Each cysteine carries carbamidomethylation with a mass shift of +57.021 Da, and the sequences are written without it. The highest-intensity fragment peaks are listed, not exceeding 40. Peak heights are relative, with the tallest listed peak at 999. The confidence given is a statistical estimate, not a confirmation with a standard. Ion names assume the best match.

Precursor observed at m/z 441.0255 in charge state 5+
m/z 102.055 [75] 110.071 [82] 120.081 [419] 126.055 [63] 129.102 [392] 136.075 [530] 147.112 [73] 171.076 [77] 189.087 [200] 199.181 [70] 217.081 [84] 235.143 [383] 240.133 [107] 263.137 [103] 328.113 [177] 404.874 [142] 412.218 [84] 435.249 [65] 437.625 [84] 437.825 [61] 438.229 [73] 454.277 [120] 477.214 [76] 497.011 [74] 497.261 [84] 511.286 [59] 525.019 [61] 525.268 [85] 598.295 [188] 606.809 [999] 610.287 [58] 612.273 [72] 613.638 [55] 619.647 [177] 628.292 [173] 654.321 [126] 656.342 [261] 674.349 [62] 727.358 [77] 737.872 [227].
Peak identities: 147.11 = y(1) +K; 454.28 = y(4) +GHL; 606.81 = y(10)++; 404.87 = y(10)+++; 656.34 = y(11)++ +V; 737.87 = y(12)++ +Y; 619.65 = y(16)+++; 217.08 = b(2) +SE; 628.29 = b(6); 727.36 = b(7) +V; 129.10 = y(1)-H2O; 598.30 = y(10)-NH3++; 610.29 = b(6)-H2O; 189.09 = a(2); 235.14 = int. VY-CO; 263.14 = int. VY; 412.22 = int. EKPG; 612.27 = int. PRDEN; 102.06 = imm E; 110.07 = imm H; 120.08 = imm F; 136.08 = imm Y
Putative IDs:
#1 SEKPGEVYVPRDENFGHLK (very likely, 90%)
Elemental formula: C98H149N27O31; Error: -0.1 ppm; Matched intensity: 77%; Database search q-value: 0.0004; Cleavage: one end was not made by the enzyme; Order not fixed by the main ion series: S1-E2, P4-E6, P10-F15, G16-L18

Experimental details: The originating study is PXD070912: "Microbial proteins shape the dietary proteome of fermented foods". Conditions of this sample: material: tempeh; extract: SDS lysate, S-Trap tryptic peptides. The protease used was trypsin. The fragmentation method was HCD, and the measurements were made on Orbitrap Exploris 480.